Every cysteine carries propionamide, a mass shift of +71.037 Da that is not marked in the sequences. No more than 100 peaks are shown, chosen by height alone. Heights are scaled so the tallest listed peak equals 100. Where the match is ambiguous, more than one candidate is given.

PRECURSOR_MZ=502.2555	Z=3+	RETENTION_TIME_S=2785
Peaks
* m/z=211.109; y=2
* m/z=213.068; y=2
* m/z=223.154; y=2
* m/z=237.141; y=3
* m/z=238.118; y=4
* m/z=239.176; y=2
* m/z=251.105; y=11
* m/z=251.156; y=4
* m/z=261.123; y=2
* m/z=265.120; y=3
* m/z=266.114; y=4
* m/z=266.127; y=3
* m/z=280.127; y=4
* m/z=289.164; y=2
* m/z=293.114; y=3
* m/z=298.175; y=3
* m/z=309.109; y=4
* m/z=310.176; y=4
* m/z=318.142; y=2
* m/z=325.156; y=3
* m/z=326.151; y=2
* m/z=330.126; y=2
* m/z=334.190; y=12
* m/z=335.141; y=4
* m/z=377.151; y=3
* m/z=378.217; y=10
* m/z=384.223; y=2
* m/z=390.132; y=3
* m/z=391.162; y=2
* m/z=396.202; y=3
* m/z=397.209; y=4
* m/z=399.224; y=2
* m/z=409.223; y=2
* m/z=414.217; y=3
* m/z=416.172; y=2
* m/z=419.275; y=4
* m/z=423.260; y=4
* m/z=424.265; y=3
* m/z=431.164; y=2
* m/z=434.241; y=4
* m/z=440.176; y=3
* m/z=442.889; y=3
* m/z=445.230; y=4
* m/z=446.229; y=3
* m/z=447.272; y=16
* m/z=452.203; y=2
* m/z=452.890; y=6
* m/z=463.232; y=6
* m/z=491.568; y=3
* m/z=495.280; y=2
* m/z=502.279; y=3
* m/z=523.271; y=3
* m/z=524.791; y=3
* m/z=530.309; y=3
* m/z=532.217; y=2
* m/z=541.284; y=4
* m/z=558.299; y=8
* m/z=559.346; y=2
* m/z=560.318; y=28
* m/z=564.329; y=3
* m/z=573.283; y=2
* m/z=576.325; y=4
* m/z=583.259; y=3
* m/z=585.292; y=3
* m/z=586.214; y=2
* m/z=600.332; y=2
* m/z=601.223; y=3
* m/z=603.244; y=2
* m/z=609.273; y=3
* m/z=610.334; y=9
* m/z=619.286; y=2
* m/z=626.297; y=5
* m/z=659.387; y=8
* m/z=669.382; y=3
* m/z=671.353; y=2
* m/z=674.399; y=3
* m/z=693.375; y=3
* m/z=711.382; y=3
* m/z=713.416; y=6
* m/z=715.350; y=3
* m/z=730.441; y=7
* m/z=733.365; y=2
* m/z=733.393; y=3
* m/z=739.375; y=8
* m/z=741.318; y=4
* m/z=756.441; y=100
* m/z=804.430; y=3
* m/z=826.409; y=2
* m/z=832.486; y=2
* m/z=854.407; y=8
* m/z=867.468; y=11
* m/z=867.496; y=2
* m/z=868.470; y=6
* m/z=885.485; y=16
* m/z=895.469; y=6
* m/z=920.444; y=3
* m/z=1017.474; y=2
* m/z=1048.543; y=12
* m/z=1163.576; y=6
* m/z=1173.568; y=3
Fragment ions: 310.176 y2, 423.260 y3, 560.318 y4, 659.387 y5, 756.441 y6, 885.485 y7, 1048.543 y8, 1163.576 y9, 867.468 y7-H2O, 434.241 y7-H2O^2, 573.283 y9-H2O^2, 440.176 b4-NH3, 603.244 b5-NH3, 334.190 int. PVH, 447.272 int. PVHL, 463.232 int. EPVH, 610.334 int. PVHLY, 868.470 y7-H2O M+1
Best match: NNIDYEPVHLYK - 99%
Elemental formula: C69H101N17O21; Precursor mass error: +5.9 ppm; Explained intensity: 48%; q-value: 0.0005; Observed mass: 1503.745 Da

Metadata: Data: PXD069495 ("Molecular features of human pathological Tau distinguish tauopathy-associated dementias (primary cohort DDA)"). Taxon: Homo sapiens. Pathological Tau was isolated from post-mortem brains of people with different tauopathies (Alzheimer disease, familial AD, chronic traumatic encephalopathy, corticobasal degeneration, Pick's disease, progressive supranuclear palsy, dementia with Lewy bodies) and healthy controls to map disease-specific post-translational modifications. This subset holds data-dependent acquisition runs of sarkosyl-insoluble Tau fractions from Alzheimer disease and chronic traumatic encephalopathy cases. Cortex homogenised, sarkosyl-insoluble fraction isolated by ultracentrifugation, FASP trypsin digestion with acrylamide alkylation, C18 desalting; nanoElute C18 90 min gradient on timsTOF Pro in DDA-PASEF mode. The proteins had been digested by trypsin. The mass spectrometer was timsTOF Pro.